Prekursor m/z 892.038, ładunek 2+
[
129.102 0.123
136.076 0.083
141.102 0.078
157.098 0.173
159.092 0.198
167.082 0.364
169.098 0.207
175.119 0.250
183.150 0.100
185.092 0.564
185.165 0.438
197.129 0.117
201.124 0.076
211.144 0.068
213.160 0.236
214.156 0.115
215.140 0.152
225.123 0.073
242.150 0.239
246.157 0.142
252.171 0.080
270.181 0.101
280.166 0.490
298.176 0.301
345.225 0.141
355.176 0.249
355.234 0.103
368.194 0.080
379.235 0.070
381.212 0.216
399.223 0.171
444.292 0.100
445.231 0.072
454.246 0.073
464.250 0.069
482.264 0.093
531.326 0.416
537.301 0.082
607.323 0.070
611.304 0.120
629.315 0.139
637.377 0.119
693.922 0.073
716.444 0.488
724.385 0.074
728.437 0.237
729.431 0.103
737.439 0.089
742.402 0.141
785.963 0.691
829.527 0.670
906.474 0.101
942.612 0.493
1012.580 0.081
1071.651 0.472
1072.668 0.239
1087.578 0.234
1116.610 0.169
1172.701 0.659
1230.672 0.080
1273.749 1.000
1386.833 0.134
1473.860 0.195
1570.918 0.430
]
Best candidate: VLPSITTEILK[+57.0215]SVVAR
Confidence in the match: 0.90
Next best: n/a
Formula: C80H143N21O24; Calculated mass: 1782.0615 Da; Share of listed intensity explained: 74%; Protein match: Prohibitin 1 (PHB1, P35232); Position in protein: 118-133; Neutral mass: 1782.061 Da; Residues the ladder does not order: V1-L2
Interpreted peaks: 175.119 -> y1, 246.157 -> y2, 345.225 -> y3, 444.292 -> y4, 531.326 -> y5, 716.444 -> y6, 829.527 -> y7, 942.612 -> y8, 1071.651 -> y9, 1172.701 -> y10, 1273.749 -> y11, 637.377 -> y11^2+, 1386.833 -> y12, 693.922 -> y12^2+, 1473.860 -> y13, 737.439 -> y13^2+, 1570.918 -> y14, 785.963 -> y14^2+, 213.160 -> b2, 728.437 -> y13-18^2+, 379.235 -> b4-18, 185.165 -> a2, 157.098 -> internal-PS-28, 167.082 -> internal-PS-18, 183.150 -> internal-LP-28, 185.092 -> internal-PS, 197.129 -> internal-IT-18, 201.124 -> internal-SI, 211.144 -> internal-LP, 215.140 -> internal-IT, 270.181 -> internal-VVA, 280.166 -> internal-LPS-18, 298.176 -> internal-LPS, 399.223 -> internal-PSIT, 445.231 -> internal-ITTE, 629.315 -> internal-PSITTE

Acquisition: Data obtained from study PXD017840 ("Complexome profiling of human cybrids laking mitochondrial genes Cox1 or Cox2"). Sampled organism(s): Homo sapiens. Recorded for this sample: run type: fraction series; strain: 143B osteosarcoma-derived cybrid; genotype: lacking mitochondrial MT-CO1 (Cox1); extract: blue-native gel slice, in-gel tryptic digest; fraction: 37. Proteins were cut into peptides with trypsin. Spectra were acquired by HCD fragmentation; the instrument was Q Exactive.